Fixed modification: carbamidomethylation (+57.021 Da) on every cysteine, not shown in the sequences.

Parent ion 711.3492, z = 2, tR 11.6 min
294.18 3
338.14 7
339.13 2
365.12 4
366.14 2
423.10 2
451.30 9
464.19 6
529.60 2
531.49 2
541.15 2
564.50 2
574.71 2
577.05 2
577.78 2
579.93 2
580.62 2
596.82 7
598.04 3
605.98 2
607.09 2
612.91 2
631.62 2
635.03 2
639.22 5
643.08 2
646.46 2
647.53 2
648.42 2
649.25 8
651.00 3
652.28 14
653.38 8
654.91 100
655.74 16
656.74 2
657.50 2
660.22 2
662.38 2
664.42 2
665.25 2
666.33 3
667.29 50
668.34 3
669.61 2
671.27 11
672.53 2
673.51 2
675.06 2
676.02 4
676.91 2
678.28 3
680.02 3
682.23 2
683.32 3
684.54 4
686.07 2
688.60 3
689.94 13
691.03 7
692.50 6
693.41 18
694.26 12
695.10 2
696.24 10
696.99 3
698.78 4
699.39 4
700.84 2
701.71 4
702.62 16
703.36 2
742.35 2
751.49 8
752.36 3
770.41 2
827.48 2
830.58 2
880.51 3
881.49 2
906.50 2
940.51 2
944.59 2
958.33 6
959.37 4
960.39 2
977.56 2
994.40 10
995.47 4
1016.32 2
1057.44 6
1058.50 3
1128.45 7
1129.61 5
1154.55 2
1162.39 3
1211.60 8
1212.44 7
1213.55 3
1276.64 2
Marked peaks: 294.18 -> y2+, 365.12 -> y3+, 464.19 -> y4+, 652.28 -> y6+, 653.38 -> y6+ iso1, 654.91 -> y12++, 671.27 -> b6+, 702.62 -> p-H2O++, 770.41 -> b7+, 958.33 -> b9+, 959.37 -> b9+ iso1, 994.40 -> y9+, 995.47 -> y9+ iso1, 1057.44 -> b10+, 1058.50 -> b10+ iso1, 1128.45 -> b11+, 1129.61 -> b11+ iso1, 1211.60 -> y11+, 1212.44 -> y11+ iso1
ID: LPGCNEVGMVAFK, 99%
Modified residues: only the fixed ones
Molecular formula: C62H100N16O18S2
Calculated monoisotopic mass: 1420.6843 Da
Mass error: -0.3 ppm
Backbone bonds with an ion: 8 of 12
Protein's organism: Mus musculus
Order taken from the database: G3-C4, N5-E6, G8-M9, F12-K13

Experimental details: Organism: Mus musculus. Proteins were cut into peptides with trypsin. MS2 resolution: low (0.5 m/z tolerance).